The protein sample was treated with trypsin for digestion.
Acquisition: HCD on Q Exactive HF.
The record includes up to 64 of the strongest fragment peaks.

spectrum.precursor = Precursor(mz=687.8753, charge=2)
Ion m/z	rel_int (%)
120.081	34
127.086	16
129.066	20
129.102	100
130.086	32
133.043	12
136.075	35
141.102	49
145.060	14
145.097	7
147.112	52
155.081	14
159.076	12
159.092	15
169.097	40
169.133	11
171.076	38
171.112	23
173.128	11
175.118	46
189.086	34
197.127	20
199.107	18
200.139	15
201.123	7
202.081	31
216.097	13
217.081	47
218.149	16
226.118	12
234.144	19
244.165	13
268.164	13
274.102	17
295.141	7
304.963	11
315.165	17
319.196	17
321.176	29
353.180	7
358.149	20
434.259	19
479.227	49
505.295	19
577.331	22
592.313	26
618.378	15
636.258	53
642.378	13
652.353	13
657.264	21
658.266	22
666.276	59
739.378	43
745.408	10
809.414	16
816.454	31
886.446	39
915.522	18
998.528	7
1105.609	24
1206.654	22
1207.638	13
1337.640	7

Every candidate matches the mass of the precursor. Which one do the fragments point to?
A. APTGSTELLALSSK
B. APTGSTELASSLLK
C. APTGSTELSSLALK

Choice A, APTGSTELLALSSK. Compare the matched b and y ions: 10 for A, 6 for B and 6 for C.

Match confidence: high
Labelled peaks:
129.102  y1-H2O
130.086  y1-NH3
141.102  a2
147.112  y1
169.097  b2
234.144  y2
321.176  y3
434.259  y4
505.295  y5
618.378  y6
652.353  y13++
1105.609  y11
1206.654  y12